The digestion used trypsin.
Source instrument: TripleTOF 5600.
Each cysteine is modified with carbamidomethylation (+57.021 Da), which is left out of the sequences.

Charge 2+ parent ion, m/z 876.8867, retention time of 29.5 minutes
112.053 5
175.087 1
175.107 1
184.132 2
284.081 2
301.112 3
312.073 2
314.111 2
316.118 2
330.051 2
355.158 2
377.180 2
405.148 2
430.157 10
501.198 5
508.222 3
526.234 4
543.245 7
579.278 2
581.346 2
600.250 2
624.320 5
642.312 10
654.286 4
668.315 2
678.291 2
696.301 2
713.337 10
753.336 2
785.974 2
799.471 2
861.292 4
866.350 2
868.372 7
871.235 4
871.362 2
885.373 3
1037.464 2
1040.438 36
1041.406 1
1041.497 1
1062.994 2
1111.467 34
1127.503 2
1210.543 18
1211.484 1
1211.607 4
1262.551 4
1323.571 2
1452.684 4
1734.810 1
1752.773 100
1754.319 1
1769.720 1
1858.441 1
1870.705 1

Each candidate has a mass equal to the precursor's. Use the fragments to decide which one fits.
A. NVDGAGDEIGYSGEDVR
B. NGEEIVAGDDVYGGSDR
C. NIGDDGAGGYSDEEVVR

(B)

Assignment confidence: almost certain
Labelled peaks: 301.112 -> b3+ | 377.180 -> y3+ | 430.157 -> b4+ | 543.245 -> b5+ | 642.312 -> b6+ | 654.286 -> y6+ | 713.337 -> b7+ | 753.336 -> b8-NH3+ | 868.372 -> y8+ | 1040.438 -> y10+ | 1111.467 -> y11+ | 1210.543 -> y12+ | 1262.551 -> b12+ | 1452.684 -> y14+ | 1752.773 -> p+